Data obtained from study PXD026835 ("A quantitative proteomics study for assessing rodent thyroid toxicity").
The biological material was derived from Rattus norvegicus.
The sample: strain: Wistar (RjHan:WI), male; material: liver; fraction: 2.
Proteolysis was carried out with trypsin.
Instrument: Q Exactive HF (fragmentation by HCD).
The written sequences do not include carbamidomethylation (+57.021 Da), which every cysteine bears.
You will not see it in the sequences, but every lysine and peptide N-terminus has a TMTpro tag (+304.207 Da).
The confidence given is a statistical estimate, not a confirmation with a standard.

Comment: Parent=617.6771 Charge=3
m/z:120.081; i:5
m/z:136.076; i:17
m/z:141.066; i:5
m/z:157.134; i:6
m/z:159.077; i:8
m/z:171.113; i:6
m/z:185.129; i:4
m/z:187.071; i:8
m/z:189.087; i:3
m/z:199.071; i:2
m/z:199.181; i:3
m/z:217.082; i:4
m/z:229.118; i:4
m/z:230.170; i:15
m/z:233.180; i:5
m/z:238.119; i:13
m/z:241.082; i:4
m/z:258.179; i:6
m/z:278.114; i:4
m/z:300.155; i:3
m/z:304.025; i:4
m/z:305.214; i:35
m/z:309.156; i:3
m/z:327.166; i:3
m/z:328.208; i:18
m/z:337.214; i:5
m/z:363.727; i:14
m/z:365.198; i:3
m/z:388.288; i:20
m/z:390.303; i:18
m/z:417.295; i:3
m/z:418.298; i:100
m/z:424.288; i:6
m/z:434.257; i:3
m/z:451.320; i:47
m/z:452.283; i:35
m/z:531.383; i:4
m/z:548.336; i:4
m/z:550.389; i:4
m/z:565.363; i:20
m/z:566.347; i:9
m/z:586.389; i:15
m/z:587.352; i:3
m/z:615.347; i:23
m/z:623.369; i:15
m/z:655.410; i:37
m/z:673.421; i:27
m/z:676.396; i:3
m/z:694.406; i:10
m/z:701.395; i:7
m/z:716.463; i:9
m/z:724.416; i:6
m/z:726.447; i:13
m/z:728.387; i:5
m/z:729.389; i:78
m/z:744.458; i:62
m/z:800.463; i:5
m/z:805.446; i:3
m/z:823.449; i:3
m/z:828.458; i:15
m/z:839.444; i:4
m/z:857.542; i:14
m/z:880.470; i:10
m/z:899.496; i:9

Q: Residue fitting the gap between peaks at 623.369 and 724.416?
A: The peaks are 101.047 apart, matching threonine (T) with residue mass 101.048.

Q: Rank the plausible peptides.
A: FYNVALDTGDK
Match confidence: 99%

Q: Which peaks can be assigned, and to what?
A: Imm-F at 120.08 | Imm-Y at 136.08 | int. ALD at 300.16 | cleaved tag at 305.21 | a1 at 424.29 | y1 at 451.32 | b1 at 452.28 | y2-H2O at 548.34 | y2 at 566.35 | a2 at 587.35 | b2 at 615.35 | y3 at 623.37 | a3 at 701.40 | y4 at 724.42 | b3 at 729.39 | a4 at 800.46 | b4 at 828.46 | y5 at 839.44 | b5 at 899.50
Looks chimeric with: LPASALLGEENK/3 at m/z 617.37, with y2 at 565.36 | b3 at 586.39 | b4 at 673.42 | y3 at 694.41 | b5 at 744.46 | y4 at 823.45 | b6 at 857.54 | y5 at 880.47